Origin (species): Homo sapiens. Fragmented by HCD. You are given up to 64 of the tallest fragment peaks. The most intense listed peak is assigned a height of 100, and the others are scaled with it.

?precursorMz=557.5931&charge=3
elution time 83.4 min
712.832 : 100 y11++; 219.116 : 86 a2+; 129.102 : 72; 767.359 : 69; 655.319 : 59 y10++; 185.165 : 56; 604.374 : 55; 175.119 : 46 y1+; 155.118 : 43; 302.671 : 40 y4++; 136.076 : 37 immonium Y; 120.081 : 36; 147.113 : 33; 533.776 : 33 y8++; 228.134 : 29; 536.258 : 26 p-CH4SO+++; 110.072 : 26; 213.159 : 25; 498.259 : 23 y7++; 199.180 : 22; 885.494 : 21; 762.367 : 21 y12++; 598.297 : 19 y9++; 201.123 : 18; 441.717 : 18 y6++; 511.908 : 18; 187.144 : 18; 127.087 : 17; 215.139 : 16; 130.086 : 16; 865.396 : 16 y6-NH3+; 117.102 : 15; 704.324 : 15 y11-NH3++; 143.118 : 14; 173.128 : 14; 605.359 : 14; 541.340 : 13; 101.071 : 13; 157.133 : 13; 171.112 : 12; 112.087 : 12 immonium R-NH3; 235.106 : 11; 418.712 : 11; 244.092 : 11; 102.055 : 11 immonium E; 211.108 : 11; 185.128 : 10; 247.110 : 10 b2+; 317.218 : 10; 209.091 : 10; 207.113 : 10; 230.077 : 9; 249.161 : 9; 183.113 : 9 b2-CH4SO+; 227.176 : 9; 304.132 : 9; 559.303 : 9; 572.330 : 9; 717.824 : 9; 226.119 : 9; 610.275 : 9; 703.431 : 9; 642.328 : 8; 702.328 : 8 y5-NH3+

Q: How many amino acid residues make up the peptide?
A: Number of residues: 13.

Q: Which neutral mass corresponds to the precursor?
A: 1669.757 Da; that is (m/z − 1.00728) times 3.

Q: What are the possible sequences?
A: M(ox)VDNEAIYDIC(cam)RR, 99%

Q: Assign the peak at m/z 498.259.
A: You are looking at y7++ at m/z 498.259, which corresponds to the last 7 residues (IYDICRR), charge 2+.